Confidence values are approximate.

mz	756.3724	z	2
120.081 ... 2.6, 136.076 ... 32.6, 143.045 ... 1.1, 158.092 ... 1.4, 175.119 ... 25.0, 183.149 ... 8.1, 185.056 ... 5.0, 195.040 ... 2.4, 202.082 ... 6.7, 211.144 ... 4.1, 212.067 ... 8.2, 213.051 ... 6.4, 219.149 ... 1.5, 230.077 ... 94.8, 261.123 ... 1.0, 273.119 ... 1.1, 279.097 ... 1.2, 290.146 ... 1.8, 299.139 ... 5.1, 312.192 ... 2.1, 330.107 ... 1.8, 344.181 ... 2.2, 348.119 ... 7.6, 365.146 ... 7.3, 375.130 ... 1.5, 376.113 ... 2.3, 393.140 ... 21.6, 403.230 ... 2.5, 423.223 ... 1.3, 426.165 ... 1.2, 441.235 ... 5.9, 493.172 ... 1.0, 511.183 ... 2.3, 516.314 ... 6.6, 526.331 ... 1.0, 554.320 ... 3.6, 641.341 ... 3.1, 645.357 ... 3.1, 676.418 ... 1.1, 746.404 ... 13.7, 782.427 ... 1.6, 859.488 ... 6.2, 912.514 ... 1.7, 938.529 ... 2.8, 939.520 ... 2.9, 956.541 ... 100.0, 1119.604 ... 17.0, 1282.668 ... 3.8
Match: DNYYPITEILDR
Probability: 99%
Modifications: none; Formula: C68H102N16O23; Theoretical neutral mass: 1510.7304 Da; Precursor mass error: -0.1 ppm; Matched intensity: 90%; Measured neutral mass: 1510.730 Da
Peak identities: 956.541: y8, 230.077: b2, 136.076: imm. Y, 175.119: y1, 393.140: b3, 1119.604: y9, 746.404: y6, 212.067: b2-H2O, 183.149: int PI-CO, 365.146: a3, 202.082: a2, 516.314: y4, 213.051: b2-NH3, 859.488: y7, 441.235: int PITE, 211.144: int PI, 1282.668: y10, 554.320: int PITEI, 645.357: y5, 939.520: y8-NH3, 938.529: y8-H2O, 403.230: y3, 376.113: b3-NH3, 344.181: int ITE, 312.192: int PIT, 290.146: y2, 375.130: b3-H2O, 158.092: y1-NH3, 273.119: y2-NH3, 261.123: int YP

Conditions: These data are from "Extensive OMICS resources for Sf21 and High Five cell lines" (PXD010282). Species listed for the study: Spodoptera frugiperda and Trichoplusia ni. The sample: strain: Sf21; material: cells; extract: tryptic peptides, high pH reversed-phase prefractionated; method: MaxQuant Andromeda peak list, HCD FTMS. Digestion was done with trypsin. Peaks come from MaxQuant's processed lists, in which most multiply charged fragments are given as 1+.